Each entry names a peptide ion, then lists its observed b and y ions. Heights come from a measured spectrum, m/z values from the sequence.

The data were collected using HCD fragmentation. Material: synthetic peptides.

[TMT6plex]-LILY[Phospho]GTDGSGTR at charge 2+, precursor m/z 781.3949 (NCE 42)
175.119	35	y1
276.167	6	y2
333.188	8	y3
343.254	84	b1
420.220	5	y4
456.338	52	b2
477.242	100	y5
569.422	28	b3
592.269	5	y6
693.316	3	y7
750.338	7	y8
812.452	8	b4
869.474	4	b5
993.367	3	y9
1085.548	4	b7
1106.451	4	y10
1219.535	4	y11

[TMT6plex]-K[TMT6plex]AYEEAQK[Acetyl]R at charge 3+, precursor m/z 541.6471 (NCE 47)
175.119	100	y1
294.218	14	b1^2
329.736	28	b2^2
345.224	20	y2
411.268	21	b3^2
473.283	8	y3
475.789	51	b4^2
540.310	72	b5^2
544.320	50	y4
575.829	32	b6^2
587.428	14	b1
639.858	21	b7^2
658.465	8	b2
673.363	30	y5
724.911	11	b8^2
802.405	12	y6
950.571	6	b4
965.469	12	y7
1036.506	28	y8
1079.614	8	b5

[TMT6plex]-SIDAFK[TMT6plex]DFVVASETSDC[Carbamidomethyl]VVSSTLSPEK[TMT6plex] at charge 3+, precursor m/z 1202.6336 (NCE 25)
376.276	13	y1
545.313	19	b3
602.371	100	y3
618.355	33	b7^2
689.403	72	y4
691.890	4	b8^2
741.424	18	b9^2
790.958	19	b10^2
802.487	30	y5
826.477	18	b11^2
903.535	22	y6
934.514	26	b13^2
985.038	21	b14^2
990.567	25	y7
1028.554	14	b15^2
1077.599	65	y8
1086.067	46	b16^2
1166.083	21	b17^2
1176.667	42	y9
1215.617	75	b18^2
1265.151	95	b19^2
1275.736	8	y10
1308.667	35	b20^2
1352.183	16	b21^2
1402.707	17	b22^2
1435.766	13	y11
1459.249	46	b23^2
1502.765	62	b24^2
1531.294	14	y24^2
1550.793	6	y12
1615.813	6	b26^2
1637.825	5	y13
1738.873	5	y14

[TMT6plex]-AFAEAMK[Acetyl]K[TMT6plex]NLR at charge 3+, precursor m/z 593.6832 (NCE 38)
175.119	100	y1
288.203	10	y2
301.207	59	b1
380.256	6	y4^2
402.246	10	y3
448.276	40	b2
465.308	13	y5^2
519.313	39	b3
530.829	16	y6^2
566.347	81	y7^2
630.868	14	y8^2
648.355	93	b4
666.387	32	y9^2
689.402	39	b8^2
719.393	65	b5
739.921	57	y10^2
746.423	77	b9^2
759.504	8	y4
802.965	49	b10^2
850.433	22	b6
929.609	8	y5
1020.539	6	b7
1060.650	5	y6
1131.687	6	y7

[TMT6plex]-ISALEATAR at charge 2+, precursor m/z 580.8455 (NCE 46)
175.119	100	y1
246.156	19	y2
343.254	31	b1
347.204	11	y3
418.241	43	y4
430.286	42	b2
501.323	92	b3
547.283	6	y5
614.407	63	b4
660.367	3	y6
731.405	7	y7
743.450	67	b5
814.487	14	b6
818.437	24	y8

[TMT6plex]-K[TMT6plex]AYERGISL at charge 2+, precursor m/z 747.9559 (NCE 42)
132.102	13	y1
219.134	28	y2
475.789	34	b4^2
545.341	100	y5
553.840	30	b5^2
582.351	17	b6^2
587.428	43	b1
638.893	12	b7^2
658.465	16	b2
674.383	27	y6
682.409	16	b8^2
821.529	11	b3
837.446	11	y7
908.484	26	y8
950.571	22	b4

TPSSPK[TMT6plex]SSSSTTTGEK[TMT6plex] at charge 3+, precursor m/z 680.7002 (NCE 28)
199.108	27	b2
286.140	11	b3
373.172	22	b4
376.276	21	y1
414.245	12	b6^2
501.277	17	b8^2
505.318	17	y2
544.793	23	b9^2
562.340	74	y3
588.309	14	b10^2
607.309	9	y10^2
638.833	22	b11^2
663.387	75	y4
689.357	35	b12^2
739.880	17	b13^2
764.435	43	y5
768.391	11	b14^2
832.912	22	b15^2
834.464	100	y12^2
865.483	19	y6
877.980	33	y13^2
921.496	50	y14^2
952.515	21	y7

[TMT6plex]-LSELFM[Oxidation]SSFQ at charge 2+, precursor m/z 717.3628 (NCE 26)
147.076	89	y1
294.145	82	y2
343.254	3	b1
381.177	8	y3
430.286	2	b2
468.209	12	y4
559.329	16	b3
615.244	7	y5
672.413	52	b4
762.313	4	y6
819.481	100	b5
966.517	58	b6
1053.549	38	b7
1140.581	83	b8
1287.649	48	b9

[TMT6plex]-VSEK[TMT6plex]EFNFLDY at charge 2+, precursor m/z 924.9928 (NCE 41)
182.081	5	y1
297.108	5	y2
329.239	31	b1
416.271	15	b2
516.310	43	b5^2
545.313	26	b3
589.845	25	b6^2
646.866	100	b7^2
720.400	17	b8^2
776.942	3	b9^2
834.456	11	b10^2
902.571	5	b4
1031.614	7	b5
1178.682	3	b6
1292.725	6	b7
1304.672	2	y8
1520.747	2	y10

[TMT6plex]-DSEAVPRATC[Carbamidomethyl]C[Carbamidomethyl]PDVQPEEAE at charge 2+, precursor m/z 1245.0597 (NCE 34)
148.060	6	y1
219.098	4	y2
345.197	20	b1
348.140	3	y3
432.229	4	b2
477.183	1	y4
561.272	15	b3
574.235	27	y5
632.309	23	b4
658.827	1	b10^2
702.294	1	y6
731.377	28	b5
738.842	6	b11^2
787.369	2	b12^2
844.882	100	b13^2
894.416	19	b14^2
958.446	55	b15^2
984.531	2	b7
1006.972	3	b16^2
1013.442	2	y9
1055.568	1	b8
1071.493	12	b17^2
1136.015	15	b18^2
1156.616	1	b9
1171.533	5	b19^2
1688.757	12	b13
1758.742	5	y15
1787.825	2	b14
1915.884	6	b15

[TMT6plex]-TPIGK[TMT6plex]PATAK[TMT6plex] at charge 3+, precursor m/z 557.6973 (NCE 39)
331.218	63	b1
358.729	2	y5^2
376.276	12	y1
447.313	9	y2
478.321	33	b5^2
526.847	1	b6^2
537.358	6	y6^2
541.355	5	b3
548.361	18	y3
562.366	6	b7^2
565.869	21	y7^2
598.376	3	b4
612.889	3	b8^2
619.398	7	y4
622.411	6	y8^2
648.408	4	b9^2
670.937	100	y9^2
716.450	62	y5
955.634	2	b5
1130.730	3	y7

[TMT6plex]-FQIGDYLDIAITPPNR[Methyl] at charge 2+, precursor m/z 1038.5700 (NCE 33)
189.135	24	y1
377.239	56	b1
400.230	6	y3
497.283	86	y4
505.297	88	b2
598.331	35	y5
618.381	50	b3
675.403	17	b4
711.415	12	y6
782.452	24	y7
790.430	100	b5
895.536	93	y8
953.493	23	b6
1010.563	42	y9
1066.577	19	b7
1123.647	15	y10
1181.604	88	b8
1286.710	60	y11
1294.688	23	b9
1365.725	29	b10
1401.737	8	y12
1458.759	52	y13
1478.809	27	b11
1571.843	24	y14
1579.857	29	b12
1699.901	15	y15

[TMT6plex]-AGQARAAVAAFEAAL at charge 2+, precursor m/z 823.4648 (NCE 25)
132.102	2	y1
203.139	4	y2
274.176	2	y3
301.207	3	b1
403.219	2	y4
477.788	3	b8^2
486.287	1	b3
513.306	4	b9^2
548.825	6	b10^2
550.287	1	y5
622.359	10	b11^2
686.880	52	b12^2
722.399	81	b13^2
757.917	100	b14^2
954.568	2	b8
1025.605	1	b9
1096.642	2	b10
1372.753	1	b12

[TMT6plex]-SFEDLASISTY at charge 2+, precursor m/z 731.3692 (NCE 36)
182.081	14	y1
283.129	11	y2
317.202	3	b1
464.271	5	b2
593.313	10	b3
708.340	100	b4
821.424	51	b5
892.461	50	b6
979.493	48	b7
1092.578	3	b8
1179.609	3	b9